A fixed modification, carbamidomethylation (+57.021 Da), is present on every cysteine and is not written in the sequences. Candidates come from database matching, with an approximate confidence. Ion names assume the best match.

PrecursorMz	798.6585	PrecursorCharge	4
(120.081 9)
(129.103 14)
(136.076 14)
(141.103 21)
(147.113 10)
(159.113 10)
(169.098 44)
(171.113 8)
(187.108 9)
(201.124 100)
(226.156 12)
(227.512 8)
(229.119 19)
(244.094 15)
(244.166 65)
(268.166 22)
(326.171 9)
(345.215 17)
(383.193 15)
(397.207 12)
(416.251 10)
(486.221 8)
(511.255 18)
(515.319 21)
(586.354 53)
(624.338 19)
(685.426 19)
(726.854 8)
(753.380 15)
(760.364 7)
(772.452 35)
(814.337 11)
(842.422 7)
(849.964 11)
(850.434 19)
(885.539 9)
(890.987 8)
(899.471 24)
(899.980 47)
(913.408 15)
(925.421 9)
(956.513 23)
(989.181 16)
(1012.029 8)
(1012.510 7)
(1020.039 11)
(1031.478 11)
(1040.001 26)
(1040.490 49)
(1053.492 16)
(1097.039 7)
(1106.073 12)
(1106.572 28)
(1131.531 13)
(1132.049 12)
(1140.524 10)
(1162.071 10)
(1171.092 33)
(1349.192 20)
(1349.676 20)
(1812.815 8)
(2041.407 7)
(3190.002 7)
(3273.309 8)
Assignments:
| m/z | ion |
|---|---|
| 129.10 | y1-H2O |
| 136.08 | Imm-Y |
| 141.10 | internal PA-CO |
| 147.11 | y1 |
| 159.11 | internal SV-CO |
| 169.10 | internal PA |
| 171.11 | internal AV |
| 187.11 | internal SV |
| 201.12 | a2 |
| 226.16 | y2-H2O |
| 229.12 | b2 |
| 244.09 | internal DQ |
| 244.17 | y2 |
| 268.17 | internal PAV |
| 326.17 | b3 |
| 345.22 | y3 |
| 383.19 | internal PAVN(deam) |
| 397.21 | b4 |
| 416.25 | y4 |
| 511.26 | internal PAVN(deam)GA |
| 515.32 | y5 |
| 586.35 | y6 |
| 624.34 | y12-NH3²⁺ |
| 685.43 | y7 |
| 772.45 | y8 |
| 885.54 | y9 |
| 899.47 | y16²⁺ |
| 899.98 | y16²⁺ M+1 |
| 1020.04 | y18²⁺ |
| 1106.07 | y20²⁺ |
| 1106.57 | y20²⁺ M+1 |
| 1162.07 | y21-NH3²⁺ |
Proposed sequence: DIPAVN(deam)GAIEGDQIVYRDYTDISVAVATPK
Conf.: 0.70
Other candidates: DIPAVNGAIEGDQ(deam)IVYRDYTDISVAVATPK (0.05)
Localization is not certain.

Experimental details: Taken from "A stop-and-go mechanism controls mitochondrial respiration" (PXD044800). Origin (species): Saccharomyces cerevisiae. Peptides were produced with trypsin as the protease. Acquisition was done on Orbitrap Exploris 480.